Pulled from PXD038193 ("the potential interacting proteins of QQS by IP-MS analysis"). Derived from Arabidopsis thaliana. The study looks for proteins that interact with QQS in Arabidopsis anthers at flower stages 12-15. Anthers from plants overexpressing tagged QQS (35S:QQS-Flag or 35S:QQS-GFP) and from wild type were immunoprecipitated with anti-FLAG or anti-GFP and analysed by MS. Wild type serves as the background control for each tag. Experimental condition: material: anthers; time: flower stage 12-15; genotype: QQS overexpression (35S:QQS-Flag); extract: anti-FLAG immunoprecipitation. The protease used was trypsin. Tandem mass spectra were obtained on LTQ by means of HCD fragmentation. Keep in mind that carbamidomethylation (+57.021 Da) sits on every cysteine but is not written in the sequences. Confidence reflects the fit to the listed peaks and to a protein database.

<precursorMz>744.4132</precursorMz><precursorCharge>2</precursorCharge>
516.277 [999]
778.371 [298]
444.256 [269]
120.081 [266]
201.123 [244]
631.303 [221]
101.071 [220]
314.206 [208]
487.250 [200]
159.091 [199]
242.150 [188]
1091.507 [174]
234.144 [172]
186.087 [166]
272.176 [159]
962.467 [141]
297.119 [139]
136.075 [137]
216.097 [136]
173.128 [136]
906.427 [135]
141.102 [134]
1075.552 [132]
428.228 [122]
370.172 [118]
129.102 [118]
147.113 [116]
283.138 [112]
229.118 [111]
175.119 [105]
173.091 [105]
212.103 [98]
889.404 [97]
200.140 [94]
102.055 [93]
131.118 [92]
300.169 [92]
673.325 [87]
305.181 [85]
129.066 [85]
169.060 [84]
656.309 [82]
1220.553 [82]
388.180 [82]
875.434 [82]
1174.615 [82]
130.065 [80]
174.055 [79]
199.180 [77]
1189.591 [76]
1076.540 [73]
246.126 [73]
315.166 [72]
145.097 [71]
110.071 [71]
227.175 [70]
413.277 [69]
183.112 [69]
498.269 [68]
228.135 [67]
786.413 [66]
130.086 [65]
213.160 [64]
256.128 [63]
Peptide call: SLIVLSHYLETGR 99%
Molecular formula: C67H110N18O20; Precursor error: -1.7 ppm; Explained intensity: 18%; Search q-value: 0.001; Order not fixed by the main ion series: S1-L2, H7-G12
Fragment matches: y1 175.119; y7 875.434; y8 962.467; y9 1075.552; y10 1174.615; b2 201.123; b3 314.206; b4 413.277; b2-H2O 183.112; a2 173.128; Imm-E 102.055; Imm-H 110.071; Imm-Y 136.075